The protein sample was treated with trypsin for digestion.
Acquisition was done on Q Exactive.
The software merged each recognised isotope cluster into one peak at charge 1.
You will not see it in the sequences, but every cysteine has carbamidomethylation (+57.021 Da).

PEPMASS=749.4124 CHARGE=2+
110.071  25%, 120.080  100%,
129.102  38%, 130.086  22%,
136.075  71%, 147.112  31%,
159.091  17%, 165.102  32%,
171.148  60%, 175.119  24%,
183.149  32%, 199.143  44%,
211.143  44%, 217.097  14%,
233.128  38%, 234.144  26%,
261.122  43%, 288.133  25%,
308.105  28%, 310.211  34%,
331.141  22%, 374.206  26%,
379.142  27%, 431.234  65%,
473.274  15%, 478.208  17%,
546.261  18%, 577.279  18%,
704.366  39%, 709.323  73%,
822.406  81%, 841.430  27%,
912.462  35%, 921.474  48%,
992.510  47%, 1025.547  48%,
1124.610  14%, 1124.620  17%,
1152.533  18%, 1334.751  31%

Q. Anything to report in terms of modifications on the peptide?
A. No reportable modification.

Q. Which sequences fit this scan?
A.
* YPIVLAHGLGGWSK	confident

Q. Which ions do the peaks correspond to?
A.
* 147.112 = y1
* 234.144 = y2
* 704.366 = y7
* 841.430 = y8
* 912.462 = y9
* 1025.547 = y10
* 1124.620 = y11
* 1334.751 = y13
* 261.122 = b2
* 374.206 = b3
* 473.274 = b4
* 129.102 = y1-H2O
* 130.086 = y1-NH3
* 233.128 = a2
* 310.211 = int(PIV)
* 331.141 = int(GWS)
* 110.071 = immonium H
* 136.075 = immonium Y
* 159.091 = immonium W

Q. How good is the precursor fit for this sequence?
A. The deviation from the calculated m/z of 749.4143 is -2.5 ppm.